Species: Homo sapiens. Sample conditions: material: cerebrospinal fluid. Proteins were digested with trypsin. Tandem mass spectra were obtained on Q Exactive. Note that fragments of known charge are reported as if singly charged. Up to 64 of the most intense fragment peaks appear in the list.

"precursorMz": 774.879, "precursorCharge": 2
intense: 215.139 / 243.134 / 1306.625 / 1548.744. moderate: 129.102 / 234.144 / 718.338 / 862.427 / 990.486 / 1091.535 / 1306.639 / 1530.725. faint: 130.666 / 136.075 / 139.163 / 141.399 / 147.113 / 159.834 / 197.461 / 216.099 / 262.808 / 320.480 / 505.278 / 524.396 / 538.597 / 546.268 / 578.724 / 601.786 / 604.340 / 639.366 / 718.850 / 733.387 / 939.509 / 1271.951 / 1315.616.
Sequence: IESQTQEEVRDSK, 99%
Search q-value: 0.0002
Annotated peaks:
147.113  y1
234.144  y2
505.278  y4
604.340  y5
733.387  y6
862.427  y7
990.486  y8
1091.535  y9
546.268  y9(2+)
1306.625  y11
718.338  y12(2+)
243.134  b2
1315.616  b11
129.102  y1-H2O
601.786  y10-NH3(2+)
215.139  a2
1548.744  p
216.099  SQ internal